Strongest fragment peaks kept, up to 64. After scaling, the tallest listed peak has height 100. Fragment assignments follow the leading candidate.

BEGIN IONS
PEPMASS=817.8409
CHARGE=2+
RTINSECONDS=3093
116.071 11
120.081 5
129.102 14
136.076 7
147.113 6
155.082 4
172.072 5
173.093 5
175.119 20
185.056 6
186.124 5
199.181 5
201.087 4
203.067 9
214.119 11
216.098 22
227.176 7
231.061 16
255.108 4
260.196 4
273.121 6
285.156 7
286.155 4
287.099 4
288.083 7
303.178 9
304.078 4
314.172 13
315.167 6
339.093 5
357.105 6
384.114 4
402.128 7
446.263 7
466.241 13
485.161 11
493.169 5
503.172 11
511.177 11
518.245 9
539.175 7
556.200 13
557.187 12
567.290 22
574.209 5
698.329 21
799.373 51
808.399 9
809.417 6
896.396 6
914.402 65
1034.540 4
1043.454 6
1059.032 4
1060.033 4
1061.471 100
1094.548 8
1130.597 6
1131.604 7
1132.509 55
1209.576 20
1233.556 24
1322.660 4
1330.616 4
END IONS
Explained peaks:
- 175.119: y1 +R
- 303.178: y2 +Q
- 466.241: y3 +Y
- 567.290: y4 +T
- 698.329: y5 +M
- 799.373: y6 +T
- 914.402: y7 +D
- 1061.471: y8 +F
- 1132.509: y9 +A
- 1233.556: y10 +T
- 231.061: b2 +DD
- 288.083: b3 +G
- 402.128: b4 +N
- 503.172: b5 +T
- 574.209: b6 +A
- 896.396: y7-H2O
- 1043.454: y8-H2O
- 384.114: b4-H2O
- 485.161: b5-H2O
- 556.200: b6-H2O
- 557.187: b6-NH3
- 203.067: a2
- 155.082: int. TA-H2O
- 172.072: int. GN
- 173.093: int. TA
- 216.098: int. NT
- 255.108: int. GNT-H2O
- 273.121: int. GNT
- 287.099: int. DGN
- 120.081: immonium F
- 136.076: immonium Y
Best match: DDGNTAFDTMTYQR
Certainty: confident, 99%
Other possibilities: none found
Backbone bonds with an ion: 12 of 13
Measured neutral mass: 1633.667 Da

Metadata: Source species: Maribacter sp. MAR_2009_72. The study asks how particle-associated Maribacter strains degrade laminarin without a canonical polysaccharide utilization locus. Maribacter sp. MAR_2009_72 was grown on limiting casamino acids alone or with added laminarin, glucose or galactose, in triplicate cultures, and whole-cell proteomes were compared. Sample details: strain: MAR_2009_72 (DSM 29384); material: cells; medium: HaHa_100V with 0.3 g/L casamino acids; treatment: galactose; dose: 2 g/L; time: harvest at OD600 0.25. Proteolysis: trypsin. Acquisition details: instrument Q Exactive HF, fragmentation HCD.